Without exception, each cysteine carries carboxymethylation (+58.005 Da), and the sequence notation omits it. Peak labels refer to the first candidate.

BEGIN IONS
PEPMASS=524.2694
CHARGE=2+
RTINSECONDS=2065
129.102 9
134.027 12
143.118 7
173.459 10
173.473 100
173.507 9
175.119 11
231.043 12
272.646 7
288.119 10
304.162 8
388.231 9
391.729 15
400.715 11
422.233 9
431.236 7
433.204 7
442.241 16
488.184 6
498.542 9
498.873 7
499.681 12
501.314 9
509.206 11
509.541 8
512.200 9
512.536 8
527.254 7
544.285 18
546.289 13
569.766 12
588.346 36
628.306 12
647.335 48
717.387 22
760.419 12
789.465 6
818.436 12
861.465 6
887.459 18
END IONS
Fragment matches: y1 (175.119) | y2 (304.162) | y3 (433.204) | y4 (546.289) | y5 (647.335) | y6 (760.419) | y7 (861.465) | y7++ (431.236) | b3 (288.119) | y7-H2O++ (422.233)
Hits:
1) ADTLTLEER, 0.99
Modified residues: none
Molecular formula: C43H74N12O18
Mass error: -0.1 ppm
Matched intensity: 23%
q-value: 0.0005
Observed mass: 1046.524 Da
Residues the ladder does not order: A1-D2

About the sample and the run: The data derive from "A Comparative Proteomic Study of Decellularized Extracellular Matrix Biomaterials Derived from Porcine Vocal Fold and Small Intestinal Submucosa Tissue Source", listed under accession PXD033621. Sample origin: Sus scrofa. enzyme=trypsin. Recorded on Orbitrap Fusion.